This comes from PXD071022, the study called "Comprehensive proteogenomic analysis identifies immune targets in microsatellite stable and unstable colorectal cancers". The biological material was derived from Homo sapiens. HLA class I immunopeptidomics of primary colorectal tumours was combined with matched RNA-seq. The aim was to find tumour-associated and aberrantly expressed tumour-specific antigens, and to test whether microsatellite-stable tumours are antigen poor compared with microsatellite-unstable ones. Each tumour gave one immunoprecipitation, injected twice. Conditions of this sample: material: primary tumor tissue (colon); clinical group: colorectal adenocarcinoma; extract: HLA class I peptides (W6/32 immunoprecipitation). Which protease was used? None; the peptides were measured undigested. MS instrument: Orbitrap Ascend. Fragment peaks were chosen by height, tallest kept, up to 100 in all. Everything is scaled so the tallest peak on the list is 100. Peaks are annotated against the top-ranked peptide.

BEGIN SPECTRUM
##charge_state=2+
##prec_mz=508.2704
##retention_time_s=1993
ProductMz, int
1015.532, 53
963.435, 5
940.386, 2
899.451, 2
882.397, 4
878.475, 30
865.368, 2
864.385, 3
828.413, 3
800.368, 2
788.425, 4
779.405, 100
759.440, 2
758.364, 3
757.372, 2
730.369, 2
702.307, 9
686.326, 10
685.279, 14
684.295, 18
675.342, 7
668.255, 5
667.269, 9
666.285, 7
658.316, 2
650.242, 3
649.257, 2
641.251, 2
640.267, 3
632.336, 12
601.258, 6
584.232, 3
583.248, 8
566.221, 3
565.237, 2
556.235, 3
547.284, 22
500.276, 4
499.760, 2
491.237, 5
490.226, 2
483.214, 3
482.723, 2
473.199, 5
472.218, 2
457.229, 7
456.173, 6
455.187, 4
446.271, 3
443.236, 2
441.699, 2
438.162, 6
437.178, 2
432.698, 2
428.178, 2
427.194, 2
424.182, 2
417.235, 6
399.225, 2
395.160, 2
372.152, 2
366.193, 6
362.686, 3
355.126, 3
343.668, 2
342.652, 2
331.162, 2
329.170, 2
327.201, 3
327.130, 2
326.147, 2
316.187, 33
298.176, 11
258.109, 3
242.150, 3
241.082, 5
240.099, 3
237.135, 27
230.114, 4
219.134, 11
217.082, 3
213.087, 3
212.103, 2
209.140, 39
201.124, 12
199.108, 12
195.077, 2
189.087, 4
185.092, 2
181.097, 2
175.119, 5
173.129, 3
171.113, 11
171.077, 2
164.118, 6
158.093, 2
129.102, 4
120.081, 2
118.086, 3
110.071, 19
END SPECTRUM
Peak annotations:
110.071	immonium H
120.081	immonium F
158.093	y1-NH3
175.119	y1
209.140	a2
237.135	b2
366.193	b3-H2O
446.271	y4
499.760	precursor-NH3 2+
632.336	y6
779.405	y7
878.475	y8
1015.532	precursor
Ranking:
1. HVFGETVAR: 98%
Elemental formula: C45H70N14O13 | Share of listed intensity explained: 42% | Measured neutral mass: 1014.526 Da | Residues whose order the peaks leave open: G4-E5, T6-A8
Probable second peptide in the scan: QENTQTPTV/2 at m/z 509.25, with y1 118.086, y2 219.134, b2 258.109, y3 316.187, b3 372.152, y4 417.235, b4 473.199, b5 601.258, b6 702.307